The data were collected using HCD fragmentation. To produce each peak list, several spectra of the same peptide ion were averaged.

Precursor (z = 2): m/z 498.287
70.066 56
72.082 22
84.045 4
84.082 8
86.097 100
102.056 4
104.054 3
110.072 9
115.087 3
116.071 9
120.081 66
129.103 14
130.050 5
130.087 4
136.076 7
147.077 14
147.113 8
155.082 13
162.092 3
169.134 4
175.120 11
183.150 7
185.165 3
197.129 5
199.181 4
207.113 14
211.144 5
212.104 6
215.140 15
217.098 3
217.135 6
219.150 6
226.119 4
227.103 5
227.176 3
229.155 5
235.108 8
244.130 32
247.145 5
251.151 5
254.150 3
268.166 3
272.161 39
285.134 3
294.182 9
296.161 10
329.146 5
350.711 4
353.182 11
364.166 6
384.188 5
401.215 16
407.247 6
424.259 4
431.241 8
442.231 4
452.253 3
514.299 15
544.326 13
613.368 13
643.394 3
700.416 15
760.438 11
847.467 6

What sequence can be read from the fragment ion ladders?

The neutral mass of the precursor (m/z 498.287, 2+) is 994.559 Da.

y ions, from the C-terminus, starting at water plus a proton (19.018):
y1 147.113: +128.095 = K
y2 294.182: +147.069 = F
y3 431.241: +137.059 = H
y4 544.326: +113.085 = L/I
y5 643.394: +99.068 = V
y6 700.416: +57.022 = G
Interval from the last y ion to the full peptide (MH+): 295.15 = a gap that this step does not resolve

The b series goes from the N-terminus, and its starting value is a proton (1.007):
b? 296.161: +295.154 = a gap that this step does not resolve
b? 353.182: +57.021 = G
b? 452.253: +99.071 = V

Partial sequence: {295.154}GVLHFK. Leu and Ile weigh the same, so both are written L.

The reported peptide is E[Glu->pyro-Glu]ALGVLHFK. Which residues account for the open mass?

- E[Glu->pyro-Glu]AL: calculated 295.153, observed 295.154
The peptide's calculated mass is 994.560 Da.

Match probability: 0.99
Interpreted peaks: 86.10 is immonium L/I, 120.08 is immonium F, 72.08 is immonium V, 700.42 is y6, 129.10 is y1-H2O, 155.08 is a2, 544.33 is y4, 353.18 is b4, 296.16 is b3, 110.07 is immonium H, 294.18 is y2, 431.24 is y3, 147.11 is y1, 84.08 is immonium K-NH3, 407.25 is internal-GVLH, 251.15 is internal-LH, 130.09 is y1-NH3, 84.05 is a1, 350.71 is y6++, 424.26 is a5, 268.17 is a3, 643.39 is y5, 452.25 is b5, 285.13 is internal-HF